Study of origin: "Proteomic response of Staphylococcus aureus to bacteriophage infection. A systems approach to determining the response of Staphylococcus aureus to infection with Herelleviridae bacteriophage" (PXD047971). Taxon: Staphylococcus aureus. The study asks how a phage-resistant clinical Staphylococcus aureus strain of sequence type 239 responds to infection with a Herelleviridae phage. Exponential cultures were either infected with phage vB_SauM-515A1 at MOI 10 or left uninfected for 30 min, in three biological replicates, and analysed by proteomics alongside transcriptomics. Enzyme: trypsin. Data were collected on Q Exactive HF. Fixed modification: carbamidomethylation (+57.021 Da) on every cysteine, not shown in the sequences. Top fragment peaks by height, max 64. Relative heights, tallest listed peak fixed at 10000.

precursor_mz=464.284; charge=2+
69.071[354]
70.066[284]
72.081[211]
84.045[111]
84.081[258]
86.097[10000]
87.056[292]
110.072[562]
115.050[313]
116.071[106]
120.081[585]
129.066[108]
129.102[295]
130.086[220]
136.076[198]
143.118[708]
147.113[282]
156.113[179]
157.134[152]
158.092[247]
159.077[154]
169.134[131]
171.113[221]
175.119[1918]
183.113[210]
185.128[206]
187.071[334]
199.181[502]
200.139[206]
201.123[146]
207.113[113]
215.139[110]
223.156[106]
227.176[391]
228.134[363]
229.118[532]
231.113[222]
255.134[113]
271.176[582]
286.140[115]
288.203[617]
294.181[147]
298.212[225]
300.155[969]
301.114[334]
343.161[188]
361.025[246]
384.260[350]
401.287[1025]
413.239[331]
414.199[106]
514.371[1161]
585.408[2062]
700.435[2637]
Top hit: GGIDALLIR, high
Mods: none | Calculated mass: 926.5549 Da | Share of listed intensity explained: 83% | Bond coverage: 7 of 8 | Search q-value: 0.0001 | Protein: Probable quinol oxidase subunit 1 (qoxB, Q99V37) | Residues: 71-79 | Precursor neutral mass: 926.553 Da
Peak labels: [(175.119, "y(1)"), (288.203, "y(2)"), (401.287, "y(3)"), (514.371, "y(4)"), (585.408, "y(5)"), (700.435, "y(6)"), (115.050, "b(2)"), (228.134, "b(3)"), (343.161, "b(4)"), (414.199, "b(5)"), (158.092, "y(1)-NH3"), (271.176, "y(2)-NH3"), (384.260, "y(3)-NH3"), (87.056, "a(2)"), (200.139, "a(3)"), (143.118, "int GI-CO"), (157.134, "int AL-CO"), (159.077, "int DA-CO"), (171.113, "int GI"), (185.128, "int AL"), (187.071, "int DA"), (199.181, "int LL-CO"), (201.123, "int ID-CO"), (227.176, "int LL"), (229.118, "int ID"), (286.140, "int GID"), (298.212, "int ALL"), (300.155, "int IDA"), (413.239, "int IDAL"), (86.097, "immonium L/I")]